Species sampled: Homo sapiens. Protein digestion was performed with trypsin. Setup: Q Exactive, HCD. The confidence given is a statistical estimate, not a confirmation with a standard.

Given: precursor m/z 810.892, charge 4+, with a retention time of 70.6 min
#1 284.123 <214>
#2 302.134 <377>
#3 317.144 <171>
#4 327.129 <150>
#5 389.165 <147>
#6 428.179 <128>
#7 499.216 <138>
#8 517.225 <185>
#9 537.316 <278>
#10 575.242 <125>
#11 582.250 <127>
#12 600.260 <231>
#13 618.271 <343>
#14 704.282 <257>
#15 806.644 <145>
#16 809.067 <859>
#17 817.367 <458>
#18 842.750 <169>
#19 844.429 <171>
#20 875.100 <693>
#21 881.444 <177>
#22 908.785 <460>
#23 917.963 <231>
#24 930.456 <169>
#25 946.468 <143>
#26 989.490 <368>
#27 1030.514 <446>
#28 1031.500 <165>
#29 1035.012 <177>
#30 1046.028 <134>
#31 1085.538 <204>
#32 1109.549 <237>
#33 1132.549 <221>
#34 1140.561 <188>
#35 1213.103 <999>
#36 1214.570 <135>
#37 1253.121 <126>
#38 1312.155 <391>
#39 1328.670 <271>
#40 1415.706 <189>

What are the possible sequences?
TAESQTPTPSATSFFSGKSPVTTLLEC[Carbamidomethyl]MHK
Posterior probability: 99%

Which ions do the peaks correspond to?
1213.10 [y22++], 809.07 [y22+++], 875.10 [y24+++], 908.79 [y25+++], 817.37 [y6], 1312.16 [y24++], 302.13 [b3], 618.27 [b6], 1328.67 [y11], 704.28 [y5], 600.26 [b6-H2O], 917.96 [y16++], 1132.55 [y9], 284.12 [b3-H2O], 1085.54 [y19++], 1415.71 [y12], 517.23 [b5], 1035.01 [y18++], 317.14 [internal-SQT], 844.43 [y15++], 842.75 [y23+++], 930.46 [y7], 1031.50 [y8], 389.17 [b4], 806.64 [precursor-NH3++++], 499.22 [b5-H2O], 575.24 [y4]

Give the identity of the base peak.
That peak, m/z 1213.103, is y22++: the last 22 residues (PSATSFFSGKSPVTTLLECMHK), charge 2+.

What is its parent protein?
Double-stranded RNA-specific adenosine deaminase (ADAR, P55265), residues 596 to 625.

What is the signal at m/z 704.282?
Ion: y5. m/z: 704.282. Corresponds to the last 5 residues (ECMHK), charge 1+.